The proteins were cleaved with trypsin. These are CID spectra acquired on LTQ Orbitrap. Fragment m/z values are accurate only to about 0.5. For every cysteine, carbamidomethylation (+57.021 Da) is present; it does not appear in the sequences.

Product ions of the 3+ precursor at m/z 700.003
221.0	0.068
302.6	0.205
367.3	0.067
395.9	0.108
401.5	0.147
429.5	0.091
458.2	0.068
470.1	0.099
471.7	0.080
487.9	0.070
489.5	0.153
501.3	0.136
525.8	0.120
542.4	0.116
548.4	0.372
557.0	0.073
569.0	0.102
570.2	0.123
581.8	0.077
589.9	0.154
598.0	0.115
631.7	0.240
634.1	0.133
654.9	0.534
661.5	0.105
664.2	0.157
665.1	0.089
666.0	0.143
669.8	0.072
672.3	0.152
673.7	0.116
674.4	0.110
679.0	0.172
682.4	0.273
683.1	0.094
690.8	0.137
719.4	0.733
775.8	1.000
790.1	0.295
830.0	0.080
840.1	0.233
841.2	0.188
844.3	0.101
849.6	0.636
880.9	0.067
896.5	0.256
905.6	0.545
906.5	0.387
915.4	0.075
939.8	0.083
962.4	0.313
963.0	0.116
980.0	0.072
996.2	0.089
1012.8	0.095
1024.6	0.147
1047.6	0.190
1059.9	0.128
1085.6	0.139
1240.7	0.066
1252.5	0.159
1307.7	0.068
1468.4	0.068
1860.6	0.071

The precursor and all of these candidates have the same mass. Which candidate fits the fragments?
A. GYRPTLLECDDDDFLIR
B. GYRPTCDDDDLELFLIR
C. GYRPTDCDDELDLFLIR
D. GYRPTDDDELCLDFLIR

Choice B (GYRPTCDDDDLELFLIR).

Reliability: confident
Peaks accounted for:
y3	401.5
y4	548.4
y5	661.5
y6^2	395.9
y11^2	682.4
y15^2	939.8
b2	221.0
b10^2	598.0
b11^2	654.9
b12^2	719.4
b13^2	775.8
b14^2	849.6
b15^2	905.6
b16^2	962.4